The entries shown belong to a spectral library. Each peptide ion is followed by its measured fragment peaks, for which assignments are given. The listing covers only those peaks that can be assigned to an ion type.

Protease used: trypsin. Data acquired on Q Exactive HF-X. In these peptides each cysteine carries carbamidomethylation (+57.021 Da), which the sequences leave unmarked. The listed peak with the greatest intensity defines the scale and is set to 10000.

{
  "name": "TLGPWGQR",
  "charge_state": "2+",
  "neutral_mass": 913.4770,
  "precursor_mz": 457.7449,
  "masses": [101.071, 112.087, 158.092, 175.119, 187.144, 197.128, 215.139, 303.176, 322.168, 360.198, 546.279, 643.329, 700.352],
  "heights": [1436, 1443, 1851, 10000, 8120, 1969, 3289, 1111, 1446, 1664, 2092, 1535, 8342],
  "ann": ["Q immonium", "R-NH3 immonium", "y_1-NH3+", "y_1+", "a_2+", "b_2-H2O+", "b_2+", "y_2+", "y_5++", "y_3+", "y_4+", "y_5+", "y_6+"]
}
Assignment confidence: high, 99%

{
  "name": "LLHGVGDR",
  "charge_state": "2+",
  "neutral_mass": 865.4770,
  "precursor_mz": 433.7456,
  "masses": [110.072, 112.087, 158.092, 175.119, 195.088, 199.180, 223.155, 227.175, 251.150, 311.655, 320.661, 330.140, 346.224, 347.167, 364.234, 377.203, 446.235, 486.225, 503.257, 623.288, 640.316, 753.399],
  "heights": [6094, 266, 269, 2659, 789, 1567, 212, 250, 734, 225, 10000, 199, 464, 623, 845, 967, 704, 226, 6841, 197, 2896, 313],
  "ann": ["H immonium", "R-NH3 immonium", "y_1-NH3+", "y_1+", "internal HG", "a_2+", "internal LH-CO", "b_2+", "internal LH", "y_6-H2O++", "y_6++", "y_3-NH3+", "b_3-H2O+", "y_3+", "b_3+", "y_7++", "y_4+", "y_5-NH3+", "y_5+", "y_6-NH3+", "y_6+", "y_7+"]
}
Assignment confidence: high, 99%

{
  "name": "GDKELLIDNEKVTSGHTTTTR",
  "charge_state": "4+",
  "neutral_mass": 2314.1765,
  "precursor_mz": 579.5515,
  "masses": [102.055, 110.072, 175.119, 283.140, 377.215, 412.182, 430.193, 472.235, 477.911, 478.264, 481.240, 521.768, 530.772, 543.278, 553.949, 561.299, 575.050, 575.300, 591.644, 594.821, 629.338, 656.362, 716.366, 764.874, 773.875, 774.380, 830.419, 860.424, 961.471, 1060.540],
  "heights": [1318, 10000, 2516, 1506, 1123, 1418, 2232, 1744, 1338, 3161, 2054, 1143, 2105, 2631, 1077, 975, 1299, 2532, 1344, 1610, 1184, 2855, 901, 1331, 2655, 2881, 1716, 1077, 2448, 1339],
  "ann": ["E immonium", "H immonium", "y_1+", "b_3-H2O+", "y_3+", "b_4-H2O+", "b_4+", "y_9-H2O++", "y_13+++", "y_4+", "y_9++", "y_10-H2O++", "y_10++", "b_5+", "y_15+++", "y_5-H2O+", "prec-H2O++++", "prec-NH3++++", "y_16+++", "y_11++", "y_17+++", "b_6+", "y_6+", "y_14-H2O++", "y_14++", "y_14++ M+1", "y_15++", "y_8+", "y_9+", "y_10+"]
}
Assignment confidence: high, 99%